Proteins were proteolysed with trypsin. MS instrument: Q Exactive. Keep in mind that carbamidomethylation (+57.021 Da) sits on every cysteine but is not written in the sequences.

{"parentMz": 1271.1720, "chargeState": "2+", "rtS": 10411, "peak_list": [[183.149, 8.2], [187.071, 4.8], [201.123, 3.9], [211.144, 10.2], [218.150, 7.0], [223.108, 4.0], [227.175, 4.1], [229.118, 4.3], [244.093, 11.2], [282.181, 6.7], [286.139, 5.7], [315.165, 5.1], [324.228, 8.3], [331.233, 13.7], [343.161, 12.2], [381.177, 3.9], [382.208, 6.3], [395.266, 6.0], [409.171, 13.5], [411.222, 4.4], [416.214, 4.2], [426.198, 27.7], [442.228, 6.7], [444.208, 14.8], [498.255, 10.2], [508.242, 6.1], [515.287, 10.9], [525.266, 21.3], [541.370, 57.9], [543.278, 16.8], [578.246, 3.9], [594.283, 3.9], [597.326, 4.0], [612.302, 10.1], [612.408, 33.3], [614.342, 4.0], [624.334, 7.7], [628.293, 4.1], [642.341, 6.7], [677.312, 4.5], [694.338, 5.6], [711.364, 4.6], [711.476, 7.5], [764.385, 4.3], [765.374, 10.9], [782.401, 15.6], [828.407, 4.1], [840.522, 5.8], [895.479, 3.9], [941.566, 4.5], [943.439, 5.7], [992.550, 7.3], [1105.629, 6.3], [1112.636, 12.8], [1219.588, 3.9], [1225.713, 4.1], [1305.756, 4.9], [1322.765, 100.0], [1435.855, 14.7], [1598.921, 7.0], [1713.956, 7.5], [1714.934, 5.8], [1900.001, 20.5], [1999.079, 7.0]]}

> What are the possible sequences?
SLGGEVVGEDYLPLGNTEVAPIIAK
P(correct): 99%

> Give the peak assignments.
y2 at 218.150, y3 at 331.233, y5 at 541.370, y6 at 612.408, y7 at 711.476, y8 at 840.522, y9 at 941.566, y11 at 1112.636, y12 at 1225.713, y13 at 1322.765, y14 at 1435.855, y15 at 1598.921, y16 at 1713.956, y18 at 1900.001, y19 at 1999.079, b2 at 201.123, b4 at 315.165, b5 at 444.208, b6 at 543.278, b7 at 642.341, b9 at 828.407, b10 at 943.439, b12 at 1219.588, y13-NH3 at 1305.756, b5-H2O at 426.198, b6-H2O at 525.266, b7-H2O at 624.334, a5 at 416.214, internal LP-CO at 183.149, internal GE at 187.071, internal LP at 211.144, internal II at 227.175, internal EV at 229.118, internal GGE at 244.093, internal API at 282.181, internal GEV at 286.139, internal LPL at 324.228, internal GGEV at 343.161, internal PLGN at 382.208, internal APII at 395.266, internal PLGNTE at 612.302

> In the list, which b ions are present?
b2, b4, b5, b6, b7, b9, b10 and b12.